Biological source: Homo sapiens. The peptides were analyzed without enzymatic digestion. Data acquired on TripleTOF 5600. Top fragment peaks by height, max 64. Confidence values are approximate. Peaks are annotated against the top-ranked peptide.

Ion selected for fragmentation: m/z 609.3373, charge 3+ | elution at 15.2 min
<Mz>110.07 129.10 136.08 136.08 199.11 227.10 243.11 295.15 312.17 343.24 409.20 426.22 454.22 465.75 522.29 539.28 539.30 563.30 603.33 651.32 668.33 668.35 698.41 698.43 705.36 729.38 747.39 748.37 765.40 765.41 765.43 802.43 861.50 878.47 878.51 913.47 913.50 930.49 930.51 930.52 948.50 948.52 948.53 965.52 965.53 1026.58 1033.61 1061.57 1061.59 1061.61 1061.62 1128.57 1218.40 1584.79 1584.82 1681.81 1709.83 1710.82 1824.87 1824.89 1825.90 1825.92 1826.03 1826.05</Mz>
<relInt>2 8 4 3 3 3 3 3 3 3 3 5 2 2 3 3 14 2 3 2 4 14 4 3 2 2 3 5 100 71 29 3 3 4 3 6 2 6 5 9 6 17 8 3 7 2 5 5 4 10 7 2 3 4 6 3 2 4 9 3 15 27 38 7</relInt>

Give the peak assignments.
765.40 y6+
948.52 b8+
668.35 y5+
539.30 y4+
1061.61 b9+
1584.82 y13+
948.50 y8-NH3+
930.51 b8-H2O+
426.22 y3+
1033.61 a9+
748.37 y6-NH3+
878.47 y7+
136.08 immonium Y
698.41 b6+
965.52 y8+
312.17 y2+
522.29 y4-NH3+
747.39 y6-H2O+
243.11 int(NQ)
409.20 y3-NH3+
861.50 b7+
603.33 precursor-H2O+++
343.24 b3+
295.15 y2-NH3+
227.10 int(PE)
651.32 y5-NH3+
465.75 b8-H2O++
913.50 precursor++
110.07 immonium H
1128.57 y9+

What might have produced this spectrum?
1. LKTLNQYSIPEINHR: confident

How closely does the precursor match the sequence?
m/z (calc) = 609.3355; error = +3.0 ppm.

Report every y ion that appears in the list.
y2, y3, y4, y5, y6, y7, y8, y9 and y13.

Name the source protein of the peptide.
Carbohydrate sulfotransferase 11 (CHST11, Q9NPF2), residues 161 to 175.